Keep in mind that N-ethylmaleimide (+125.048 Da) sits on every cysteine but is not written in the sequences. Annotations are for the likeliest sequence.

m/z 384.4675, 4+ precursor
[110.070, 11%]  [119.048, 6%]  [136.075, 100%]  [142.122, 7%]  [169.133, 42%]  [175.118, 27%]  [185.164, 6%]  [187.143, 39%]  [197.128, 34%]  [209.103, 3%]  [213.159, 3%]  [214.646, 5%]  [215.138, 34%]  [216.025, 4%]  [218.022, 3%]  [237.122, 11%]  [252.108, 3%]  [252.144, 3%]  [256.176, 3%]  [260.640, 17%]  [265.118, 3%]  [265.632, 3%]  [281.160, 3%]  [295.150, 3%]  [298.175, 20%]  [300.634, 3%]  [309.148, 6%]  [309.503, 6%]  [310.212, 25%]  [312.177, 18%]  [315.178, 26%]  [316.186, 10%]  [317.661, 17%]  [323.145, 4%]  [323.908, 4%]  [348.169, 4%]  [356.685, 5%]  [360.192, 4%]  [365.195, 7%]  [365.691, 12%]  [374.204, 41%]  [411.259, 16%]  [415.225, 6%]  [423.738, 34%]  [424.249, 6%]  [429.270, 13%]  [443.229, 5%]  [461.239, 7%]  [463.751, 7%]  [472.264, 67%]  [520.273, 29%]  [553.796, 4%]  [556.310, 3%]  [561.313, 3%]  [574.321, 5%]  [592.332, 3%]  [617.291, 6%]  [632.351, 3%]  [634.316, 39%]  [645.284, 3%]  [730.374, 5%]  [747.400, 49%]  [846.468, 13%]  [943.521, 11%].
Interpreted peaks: 110.07 is H immonium; 136.08 is Y immonium; 175.12 is y(1)+; 185.16 is VL-CO internal; 187.14 is a(2)+; 197.13 is b(2)-H2O+; 209.10 is HA internal; 213.16 is VL internal; 215.14 is b(2)+; 237.12 is TY-CO internal; 252.11 is NH internal; 260.64 is y(4)++; 265.12 is TY internal; 295.15 is y(2)-NH3+; 298.18 is TLT-H2O internal; 309.15 is y(5)-NH3++; 310.21 is b(3)-H2O+; 312.18 is y(2)+; 315.18 is y(8)+++; 316.19 is TLT internal; 317.66 is y(5)++; 323.15 is NHA internal; 360.19 is YPV internal; 365.20 is LNH internal; 365.69 is y(6)-NH3++; 374.20 is y(6)++; 411.26 is b(4)-H2O+; 415.23 is y(7)-NH3++; 423.74 is y(7)++; 429.27 is b(4)+; 461.24 is TYPV internal; 463.75 is y(8)-NH3++; 472.26 is y(8)++; 520.27 is y(4)+; 553.80 is y(9)++; 561.31 is PVLNH internal; 574.32 is b(5)-H2O+; 592.33 is b(5)+; 617.29 is y(5)-NH3+; 632.35 is PVLNHA internal; 634.32 is y(5)+; 730.37 is y(6)-NH3+; 747.40 is y(6)+; 846.47 is y(7)+; 943.52 is y(8)+
Proposed sequence: ITLTYPVLNHAHR
Estimated probability: 99%
Modifications: none
Elemental formula: C70H111N21O18
Precursor error: -0.5 ppm
Explained intensity: 87%
Cleavages seen: 9 of 12
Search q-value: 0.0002
Precursor neutral mass: 1533.841 Da
Order not fixed by the main ion series: I1-T2, L3-T4, H10-A11

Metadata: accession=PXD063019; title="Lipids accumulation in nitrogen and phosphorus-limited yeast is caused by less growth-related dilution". The study covers Yarrowia lipolytica and Rhodotorula toruloides. Experimental condition: strain: IFO0880; material: cells; method: label-free data-dependent acquisition, Orbitrap Fusion Lumos. The protease here was trypsin. Peptide fragmentation: HCD.